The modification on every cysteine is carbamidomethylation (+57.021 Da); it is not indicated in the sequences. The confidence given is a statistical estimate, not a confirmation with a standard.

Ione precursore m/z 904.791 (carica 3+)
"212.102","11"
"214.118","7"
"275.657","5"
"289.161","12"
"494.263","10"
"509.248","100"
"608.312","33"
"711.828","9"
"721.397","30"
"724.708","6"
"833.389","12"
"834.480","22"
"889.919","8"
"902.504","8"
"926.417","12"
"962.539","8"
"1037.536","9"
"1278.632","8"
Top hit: VNPGPIESITQNPSDSNQLLVGYNR (prob. 0.90)
Theoretical neutral mass: 2711.3515 Da
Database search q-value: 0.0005
Observed mass: 2711.351 Da
Order not shown by the fragments: V1-N2, P3-S14, D15-N17, G22-Y23, N24-R25
Identified fragments:
"212.102","11" NP internal
"214.118","7" b2
"275.657","5" none
"289.161","12" y2
"494.263","10" none
"509.248","100" y4
"608.312","33" y5
"711.828","9" none
"721.397","30" y6
"724.708","6" none
"833.389","12" none
"834.480","22" y7
"889.919","8" none
"902.504","8" none
"926.417","12" none
"962.539","8" y8
"1037.536","9" none
"1278.632","8" y11

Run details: Material from Trichoplax sp. H2 was analysed. Sample conditions: material: whole animals. Protein cleavage by trypsin. Measured on Q Exactive (HCD).